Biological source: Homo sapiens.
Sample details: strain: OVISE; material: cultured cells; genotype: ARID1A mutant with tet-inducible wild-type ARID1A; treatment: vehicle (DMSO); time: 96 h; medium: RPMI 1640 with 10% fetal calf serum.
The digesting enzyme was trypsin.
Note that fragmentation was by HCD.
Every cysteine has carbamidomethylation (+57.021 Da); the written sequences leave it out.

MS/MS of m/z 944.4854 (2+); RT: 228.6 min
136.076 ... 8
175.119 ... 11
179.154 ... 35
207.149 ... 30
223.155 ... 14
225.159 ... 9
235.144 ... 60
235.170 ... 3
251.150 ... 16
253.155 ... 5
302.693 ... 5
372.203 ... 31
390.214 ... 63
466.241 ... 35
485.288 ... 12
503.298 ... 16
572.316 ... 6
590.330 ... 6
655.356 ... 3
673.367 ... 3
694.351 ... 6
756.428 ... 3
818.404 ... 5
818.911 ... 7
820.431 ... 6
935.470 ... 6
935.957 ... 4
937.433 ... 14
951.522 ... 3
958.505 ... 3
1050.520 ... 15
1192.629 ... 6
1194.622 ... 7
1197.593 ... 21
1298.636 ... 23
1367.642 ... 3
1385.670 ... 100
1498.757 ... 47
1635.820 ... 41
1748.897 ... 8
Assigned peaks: 175.12: y1 | 466.24: y4 | 694.35: y6 | 937.43: y8 | 1050.52: y9 | 1197.59: y10 | 1298.64: y11 | 1385.67: y12 | 1498.76: y13 | 1635.82: y14 | 818.40: y14^2 | 1748.90: y15 | 253.16: b2 | 390.21: b3 | 503.30: b4 | 590.33: b5 | 951.52: b8 | 1194.62: b10 | 235.14: b2-H2O | 372.20: b3-H2O | 485.29: b4-H2O | 572.32: b5-H2O | 673.37: b6-H2O | 820.43: b7-H2O | 225.16: a2 | 935.47: prec-H2O^2 | 223.16: internal LH-CO | 251.15: internal LH | 818.91: y14^2+i
Interpretation: (+42.01)-PLHISTFINELDSGFR 99%
PTMs: acetylation on the N-terminus
Chemical formula: C86H130N22O26
Calculated mass: 1886.9527 Da
Matched intensity: 85%
Protein's organism: Homo sapiens
Neutral mass: 1886.956 Da